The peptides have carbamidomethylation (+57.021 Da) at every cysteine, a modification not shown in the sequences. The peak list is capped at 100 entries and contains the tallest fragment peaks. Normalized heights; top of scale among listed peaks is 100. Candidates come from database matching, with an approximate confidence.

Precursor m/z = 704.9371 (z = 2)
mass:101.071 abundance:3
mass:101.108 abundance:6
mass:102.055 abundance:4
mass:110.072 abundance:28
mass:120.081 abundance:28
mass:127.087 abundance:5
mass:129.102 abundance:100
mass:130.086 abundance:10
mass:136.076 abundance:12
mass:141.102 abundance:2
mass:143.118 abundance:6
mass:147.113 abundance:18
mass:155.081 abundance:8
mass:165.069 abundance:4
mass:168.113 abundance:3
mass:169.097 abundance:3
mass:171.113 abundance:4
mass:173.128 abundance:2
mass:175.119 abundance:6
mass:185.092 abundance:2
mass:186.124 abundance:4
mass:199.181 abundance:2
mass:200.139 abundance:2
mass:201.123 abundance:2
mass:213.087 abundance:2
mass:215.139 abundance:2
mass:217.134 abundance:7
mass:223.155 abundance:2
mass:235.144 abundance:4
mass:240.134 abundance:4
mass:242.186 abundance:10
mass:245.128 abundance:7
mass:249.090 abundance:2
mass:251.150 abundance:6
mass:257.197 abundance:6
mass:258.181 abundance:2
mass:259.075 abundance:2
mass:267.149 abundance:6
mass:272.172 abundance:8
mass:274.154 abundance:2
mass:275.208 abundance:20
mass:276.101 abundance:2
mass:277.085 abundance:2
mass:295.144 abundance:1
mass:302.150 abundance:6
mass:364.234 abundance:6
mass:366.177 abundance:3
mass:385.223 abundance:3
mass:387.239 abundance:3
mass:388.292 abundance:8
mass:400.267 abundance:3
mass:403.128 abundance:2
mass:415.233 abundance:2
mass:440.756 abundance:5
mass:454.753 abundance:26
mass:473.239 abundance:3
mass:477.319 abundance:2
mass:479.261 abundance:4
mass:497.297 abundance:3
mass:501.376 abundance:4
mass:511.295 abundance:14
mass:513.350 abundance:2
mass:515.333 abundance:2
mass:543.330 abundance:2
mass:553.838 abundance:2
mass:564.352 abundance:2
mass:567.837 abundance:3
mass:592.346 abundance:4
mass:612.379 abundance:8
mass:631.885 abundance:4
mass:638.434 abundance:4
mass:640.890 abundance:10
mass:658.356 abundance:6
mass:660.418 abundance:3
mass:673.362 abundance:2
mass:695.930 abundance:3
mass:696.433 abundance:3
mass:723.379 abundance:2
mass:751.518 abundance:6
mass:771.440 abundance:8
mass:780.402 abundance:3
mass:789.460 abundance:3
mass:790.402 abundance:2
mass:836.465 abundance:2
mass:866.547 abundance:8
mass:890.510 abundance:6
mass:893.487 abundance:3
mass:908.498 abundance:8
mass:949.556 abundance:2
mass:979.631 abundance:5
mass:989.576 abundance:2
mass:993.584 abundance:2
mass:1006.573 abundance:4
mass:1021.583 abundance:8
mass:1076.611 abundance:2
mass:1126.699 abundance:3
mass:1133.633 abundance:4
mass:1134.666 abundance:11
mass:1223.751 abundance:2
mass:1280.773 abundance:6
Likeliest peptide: KGPFIDLHLLKK (0.99)
PTMs: none
Elemental formula: C68H113N17O15
Theoretical neutral mass: 1407.8602 Da
Mass error: -0.4 ppm
Matched intensity: 75%
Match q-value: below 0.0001
Source protein: Small ribosomal subunit protein uS19 (rpsS, B6EPS9)
Protein's organism: Aliivibrio salmonicida
Measured neutral mass: 1407.860 Da
Stretches of unproven order: none
Matched peaks: [(147.11, "y_1"), (275.21, "y_2"), (388.29, "y_3"), (501.38, "y_4"), (638.43, "y_5"), (751.52, "y_6"), (866.55, "y_7"), (979.63, "y_8"), (1126.70, "y_9"), (1223.75, "y_10"), (612.38, "y_10^2"), (1280.77, "y_11"), (640.89, "y_11^2"), (186.12, "b_2"), (543.33, "b_5"), (658.36, "b_6"), (771.44, "b_7"), (908.50, "b_8"), (454.75, "b_8^2"), (1021.58, "b_9"), (511.30, "b_9^2"), (1134.67, "b_10"), (567.84, "b_10^2"), (631.89, "b_11^2"), (129.10, "y_1-H2O"), (130.09, "y_1-NH3"), (257.20, "y_2-H2O"), (258.18, "y_2-NH3"), (168.11, "b_2-H2O"), (169.10, "b_2-NH3"), (101.11, "a_1"), (515.33, "a_5"), (993.58, "a_9"), (695.93, "parent-H2O^2"), (127.09, "GP-CO internal"), (155.08, "GP internal"), (217.13, "PF-CO internal"), (223.16, "LH-CO internal"), (242.19, "LK internal"), (245.13, "PF internal"), (251.15, "LH internal"), (302.15, "GPF internal"), (364.23, "LHL internal"), (366.18, "DLH internal"), (415.23, "GPFI internal"), (473.24, "PFID internal"), (477.32, "LHLL internal"), (479.26, "IDLH internal"), (723.38, "PFIDLH internal"), (110.07, "immonium H"), (120.08, "immonium F"), (696.43, "parent-H2O^2 isotope")]

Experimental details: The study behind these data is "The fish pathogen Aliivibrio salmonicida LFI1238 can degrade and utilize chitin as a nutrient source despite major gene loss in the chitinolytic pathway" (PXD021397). The sample under study is from Aliivibrio salmonicida LFI1238. Experimental condition: strain: LFI1238; medium: minimal medium with 1% beta-chitin as sole carbon source; time: mid-exponential phase. Protease for the digest: trypsin. Fragmentation: HCD; instrument: Q Exactive.